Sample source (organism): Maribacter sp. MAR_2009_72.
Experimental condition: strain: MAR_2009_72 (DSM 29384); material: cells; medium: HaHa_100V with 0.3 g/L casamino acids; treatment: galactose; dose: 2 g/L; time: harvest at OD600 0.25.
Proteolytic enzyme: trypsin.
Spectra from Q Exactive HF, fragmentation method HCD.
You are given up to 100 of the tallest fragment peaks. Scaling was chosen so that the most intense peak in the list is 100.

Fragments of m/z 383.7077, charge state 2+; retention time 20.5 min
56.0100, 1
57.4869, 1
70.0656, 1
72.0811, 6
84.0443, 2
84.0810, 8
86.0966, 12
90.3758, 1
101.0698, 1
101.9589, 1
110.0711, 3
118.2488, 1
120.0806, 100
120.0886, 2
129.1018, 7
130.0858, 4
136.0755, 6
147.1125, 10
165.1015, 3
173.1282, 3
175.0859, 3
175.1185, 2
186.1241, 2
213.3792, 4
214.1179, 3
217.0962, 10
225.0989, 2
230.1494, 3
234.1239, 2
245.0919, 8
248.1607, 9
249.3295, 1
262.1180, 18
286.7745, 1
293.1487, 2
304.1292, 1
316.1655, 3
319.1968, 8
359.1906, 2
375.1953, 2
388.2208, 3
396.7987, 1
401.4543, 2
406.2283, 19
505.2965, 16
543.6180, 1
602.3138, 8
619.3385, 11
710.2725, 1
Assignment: FNVSATK
Match confidence: 99%
Precursor mass error: -1.6 ppm
Intensity explained: 77%
Residues whose order the peaks leave open: none
Fragment matches: 147.1125 -> y1+, 248.1607 -> y2+, 319.1968 -> y3+, 406.2283 -> y4+, 505.2965 -> y5+, 619.3385 -> y6+, 262.1180 -> b2+, 129.1018 -> y1-H2O+, 130.0858 -> y1-NH3+, 230.1494 -> y2-H2O+, 388.2208 -> y4-H2O+, 602.3138 -> y6-NH3+, 245.0919 -> b2-NH3+, 234.1239 -> a2+, 375.1953 -> parent-NH3++, 186.1241 -> int. NV-CO, 214.1179 -> int. NV, 359.1906 -> int. VSAT, 72.0811 -> immonium V, 84.0810 -> immonium K-NH3, 120.0806 -> immonium F